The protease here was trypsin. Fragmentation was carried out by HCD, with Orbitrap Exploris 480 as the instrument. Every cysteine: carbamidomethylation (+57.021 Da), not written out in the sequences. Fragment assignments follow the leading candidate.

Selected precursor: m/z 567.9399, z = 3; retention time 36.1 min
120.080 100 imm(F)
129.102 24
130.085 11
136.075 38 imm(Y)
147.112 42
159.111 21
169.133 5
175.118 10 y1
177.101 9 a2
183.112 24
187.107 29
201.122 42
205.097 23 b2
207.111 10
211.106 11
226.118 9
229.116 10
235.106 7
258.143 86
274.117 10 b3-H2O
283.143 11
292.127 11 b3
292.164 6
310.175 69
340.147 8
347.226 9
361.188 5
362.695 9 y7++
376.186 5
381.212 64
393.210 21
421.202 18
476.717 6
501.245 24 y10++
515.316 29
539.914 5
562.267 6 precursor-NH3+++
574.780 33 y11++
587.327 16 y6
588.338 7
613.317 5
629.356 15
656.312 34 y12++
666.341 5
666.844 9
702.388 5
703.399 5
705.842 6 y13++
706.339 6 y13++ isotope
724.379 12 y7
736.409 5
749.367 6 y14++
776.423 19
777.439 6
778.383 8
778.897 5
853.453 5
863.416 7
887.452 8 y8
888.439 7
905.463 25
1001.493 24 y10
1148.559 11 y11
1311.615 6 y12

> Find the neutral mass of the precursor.
In daltons, 1700.798, from (m/z − 1.00728) × 3.

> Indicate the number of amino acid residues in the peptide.
16 amino acid residues.

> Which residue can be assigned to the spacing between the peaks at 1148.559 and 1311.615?
The difference is 163.056, which corresponds to tyrosine (Y), residue mass 163.063.

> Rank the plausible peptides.
FGSVYFGGYHGNAAVR (confidence 99%)

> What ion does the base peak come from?
Ion: imm(F). m/z: 120.080. Corresponds to the immonium ion of phenylalanine.

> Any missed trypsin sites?
No site was missed.